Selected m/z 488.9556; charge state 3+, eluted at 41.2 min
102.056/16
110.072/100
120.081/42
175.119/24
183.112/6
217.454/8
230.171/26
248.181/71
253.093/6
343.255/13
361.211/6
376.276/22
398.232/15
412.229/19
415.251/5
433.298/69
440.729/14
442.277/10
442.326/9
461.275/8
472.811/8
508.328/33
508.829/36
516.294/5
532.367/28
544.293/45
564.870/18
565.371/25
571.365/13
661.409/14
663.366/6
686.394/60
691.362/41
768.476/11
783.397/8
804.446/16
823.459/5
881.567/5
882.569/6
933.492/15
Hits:
1. [+229.1629]-ANEFLEVGK[+229.1629], probability 0.99
Modified residues: a TMT 6/10/11-plex tag on the N-terminus and a TMT 6/10/11-plex tag on K9
Calculated mass: 1463.8390 Da
Precursor error: +4.1 ppm
Matched intensity: 40%
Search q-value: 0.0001
Protein: Eukaryotic translation initiation factor 3 subunit A (Eif3a, Q1JU68)
Residues whose order the peaks leave open: A1-N2
Explained peaks:
433.298,y2+
544.293,b3+
120.081,immonium F
691.362,b4+
532.367,y3+
230.171,intact tag
376.276,y1+
804.446,b5+
102.056,immonium E
933.492,b6+
661.409,y4+
663.366,a4+
516.294,a3+
415.251,b2+

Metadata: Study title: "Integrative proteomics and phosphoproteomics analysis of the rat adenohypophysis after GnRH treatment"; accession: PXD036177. Source species: Rattus norvegicus. The sample: material: adenohypophysis; multiplexed conditions: negative control and GnRH (gonadorelin) treated. Digestion: trypsin. Instrument = Q Exactive HF; fragmentation = HCD.